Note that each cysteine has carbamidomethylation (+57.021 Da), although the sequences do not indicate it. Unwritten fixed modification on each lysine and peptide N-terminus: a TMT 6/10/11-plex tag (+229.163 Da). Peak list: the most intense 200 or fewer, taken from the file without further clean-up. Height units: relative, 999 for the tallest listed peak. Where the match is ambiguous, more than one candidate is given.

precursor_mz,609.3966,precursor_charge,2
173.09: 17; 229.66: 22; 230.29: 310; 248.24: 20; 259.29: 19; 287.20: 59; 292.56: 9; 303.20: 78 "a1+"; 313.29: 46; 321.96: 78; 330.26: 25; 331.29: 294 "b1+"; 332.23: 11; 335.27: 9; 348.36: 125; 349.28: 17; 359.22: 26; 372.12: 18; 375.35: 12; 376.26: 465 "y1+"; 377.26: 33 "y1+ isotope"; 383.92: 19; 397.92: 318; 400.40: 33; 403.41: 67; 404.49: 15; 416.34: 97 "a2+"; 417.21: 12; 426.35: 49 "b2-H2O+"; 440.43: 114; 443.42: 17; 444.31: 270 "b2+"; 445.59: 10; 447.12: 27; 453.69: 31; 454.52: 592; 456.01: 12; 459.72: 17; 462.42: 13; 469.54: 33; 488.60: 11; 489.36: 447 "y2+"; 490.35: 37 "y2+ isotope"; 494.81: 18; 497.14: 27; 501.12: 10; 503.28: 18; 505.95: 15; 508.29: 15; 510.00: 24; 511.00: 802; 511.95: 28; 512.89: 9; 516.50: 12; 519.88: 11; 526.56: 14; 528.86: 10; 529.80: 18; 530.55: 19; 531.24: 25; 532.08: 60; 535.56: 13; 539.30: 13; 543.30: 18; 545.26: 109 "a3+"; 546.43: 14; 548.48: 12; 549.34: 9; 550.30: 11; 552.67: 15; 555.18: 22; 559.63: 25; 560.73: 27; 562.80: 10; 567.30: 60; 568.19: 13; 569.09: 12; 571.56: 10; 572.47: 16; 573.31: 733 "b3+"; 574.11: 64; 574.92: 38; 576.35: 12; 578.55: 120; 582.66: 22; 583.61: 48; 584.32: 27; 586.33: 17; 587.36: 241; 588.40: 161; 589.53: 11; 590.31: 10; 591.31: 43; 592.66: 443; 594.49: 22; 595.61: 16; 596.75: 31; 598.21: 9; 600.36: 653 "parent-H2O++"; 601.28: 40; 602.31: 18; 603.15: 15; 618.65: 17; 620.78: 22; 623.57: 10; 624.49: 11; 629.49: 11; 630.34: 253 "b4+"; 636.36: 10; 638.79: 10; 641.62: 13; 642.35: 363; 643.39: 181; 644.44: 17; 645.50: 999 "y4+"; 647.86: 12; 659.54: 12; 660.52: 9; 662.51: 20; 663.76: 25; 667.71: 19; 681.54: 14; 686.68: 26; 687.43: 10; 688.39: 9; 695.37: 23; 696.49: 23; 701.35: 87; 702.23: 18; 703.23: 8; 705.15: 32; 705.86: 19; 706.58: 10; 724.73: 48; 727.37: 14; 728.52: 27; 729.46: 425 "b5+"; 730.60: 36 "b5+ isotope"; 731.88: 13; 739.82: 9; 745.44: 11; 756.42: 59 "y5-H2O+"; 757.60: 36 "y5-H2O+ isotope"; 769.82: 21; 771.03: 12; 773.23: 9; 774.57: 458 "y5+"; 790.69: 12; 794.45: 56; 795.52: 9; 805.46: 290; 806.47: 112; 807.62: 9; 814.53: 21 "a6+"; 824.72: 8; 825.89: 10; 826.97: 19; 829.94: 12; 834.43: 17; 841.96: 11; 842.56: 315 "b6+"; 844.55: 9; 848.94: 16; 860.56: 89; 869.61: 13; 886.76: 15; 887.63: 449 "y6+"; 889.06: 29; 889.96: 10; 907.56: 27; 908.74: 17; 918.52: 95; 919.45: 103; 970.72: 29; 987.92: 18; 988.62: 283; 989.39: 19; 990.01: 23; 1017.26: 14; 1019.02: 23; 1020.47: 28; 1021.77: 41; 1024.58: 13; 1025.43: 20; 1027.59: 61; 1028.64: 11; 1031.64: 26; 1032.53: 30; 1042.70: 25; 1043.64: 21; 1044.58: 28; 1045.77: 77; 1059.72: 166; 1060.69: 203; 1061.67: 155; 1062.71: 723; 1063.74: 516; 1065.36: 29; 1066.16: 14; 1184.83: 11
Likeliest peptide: TLEGVLK
Probability: 99%
Modified residues: only the fixed ones
Elemental formula: C50[13C]8H102N10[15N]2O15
Monoisotopic mass: 1216.7797 Da
Error: -0.8 ppm
Matched intensity: 39%
Protein: RRM domain-containing protein (PAPYR_634, A0ABQ8UU42)
Residues: 180-186
Species: Paratrimastix pyriformis
Precursor neutral mass: 1216.779 Da

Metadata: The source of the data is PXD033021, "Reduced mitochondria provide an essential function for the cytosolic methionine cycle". Origin (species): Paratrimastix pyriformis. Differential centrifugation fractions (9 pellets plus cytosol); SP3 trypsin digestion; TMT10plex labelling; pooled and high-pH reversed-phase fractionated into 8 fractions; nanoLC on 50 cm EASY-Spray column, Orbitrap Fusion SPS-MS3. The sample: material: cells; tmt channels: differential centrifugation subcellular fractions (LOPIT). The digesting enzyme was trypsin. Fragment spectra were generated by CID and measured on Orbitrap Fusion. The fragment scans are low resolution (about ±0.5 m/z).